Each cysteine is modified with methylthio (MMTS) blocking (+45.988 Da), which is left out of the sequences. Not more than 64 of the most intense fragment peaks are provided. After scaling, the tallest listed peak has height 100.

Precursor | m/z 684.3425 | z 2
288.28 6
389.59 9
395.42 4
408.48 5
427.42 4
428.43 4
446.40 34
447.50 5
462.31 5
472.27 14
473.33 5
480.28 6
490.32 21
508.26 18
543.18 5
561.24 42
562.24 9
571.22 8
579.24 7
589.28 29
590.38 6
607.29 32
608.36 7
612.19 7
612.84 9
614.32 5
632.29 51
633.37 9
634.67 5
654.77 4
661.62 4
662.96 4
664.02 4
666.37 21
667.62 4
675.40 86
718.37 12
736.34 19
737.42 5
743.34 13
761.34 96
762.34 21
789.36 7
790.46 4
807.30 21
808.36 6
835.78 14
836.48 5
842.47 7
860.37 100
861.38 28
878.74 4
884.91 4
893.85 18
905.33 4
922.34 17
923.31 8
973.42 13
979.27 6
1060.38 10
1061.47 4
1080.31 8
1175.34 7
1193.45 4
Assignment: GSYSLVEADGTLR
ID confidence: 60%
Alternative assignments: GSYSLVEADGTIR, 35%
Peak identities for the leading candidate: 860.37 -> y8 | 761.34 -> y7 | 675.40 -> prec-H2O²⁺ | 632.29 -> y6 | 561.24 -> y5 | 446.40 -> y4 | 607.29 -> b6 | 589.28 -> b6-H2O | 861.38 -> y8 isotope | 490.32 -> b5-H2O | 762.34 -> y7 isotope | 807.30 -> b8 | 736.34 -> b7 | 508.26 -> b5 | 922.34 -> b9 | 973.42 -> y9 | 743.34 -> y7-H2O | 718.37 -> b7-H2O | 1060.38 -> y10 | 633.37 -> y6 isotope | 562.24 -> y5 isotope | 1080.31 -> b11 | 923.31 -> b9 isotope | 789.36 -> b8-H2O | 579.24 -> a6 | 842.47 -> y8-H2O | 608.36 -> b6 isotope | 288.28 -> y2 | 480.28 -> a5 | 808.36 -> b8 isotope | 979.27 -> b10 | 590.38 -> b6-H2O isotope | 737.42 -> b7 isotope | 447.50 -> y4 isotope | 614.32 -> y6-H2O | 543.18 -> y5-H2O | 790.46 -> b8-H2O isotope | 1061.47 -> y10 isotope | 1193.45 -> b12

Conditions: Organism of origin: Bemisia tabaci. The sample: material: whole adult insects; medium: cotton seedlings. Proteolysis: trypsin. Acquisition was done on LTQ Orbitrap Velos. MS2 resolution: low (0.5 m/z tolerance).